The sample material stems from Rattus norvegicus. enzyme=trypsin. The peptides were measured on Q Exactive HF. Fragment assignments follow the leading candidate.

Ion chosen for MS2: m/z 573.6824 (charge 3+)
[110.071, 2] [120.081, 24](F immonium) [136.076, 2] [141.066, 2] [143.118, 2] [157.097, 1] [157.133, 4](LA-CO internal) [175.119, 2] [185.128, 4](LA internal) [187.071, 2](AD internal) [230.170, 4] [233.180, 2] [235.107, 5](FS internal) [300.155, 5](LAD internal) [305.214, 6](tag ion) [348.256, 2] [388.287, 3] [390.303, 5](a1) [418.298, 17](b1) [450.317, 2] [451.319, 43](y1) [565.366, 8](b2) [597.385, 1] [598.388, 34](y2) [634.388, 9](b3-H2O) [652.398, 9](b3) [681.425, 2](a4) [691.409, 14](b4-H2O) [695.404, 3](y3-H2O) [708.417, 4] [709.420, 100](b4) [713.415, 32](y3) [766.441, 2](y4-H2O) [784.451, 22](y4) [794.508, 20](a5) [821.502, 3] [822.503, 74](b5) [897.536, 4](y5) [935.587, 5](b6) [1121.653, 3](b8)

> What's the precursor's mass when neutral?
1718.025 Da, calculated as (m/z − 1.00728) × 3.

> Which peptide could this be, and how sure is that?
[TMTpro]-IFSGILADFK[TMTpro]
Certainty: confident
Alternatives: none in contention

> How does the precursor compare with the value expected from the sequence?
Error -0.6 ppm vs. calculated m/z 573.6827.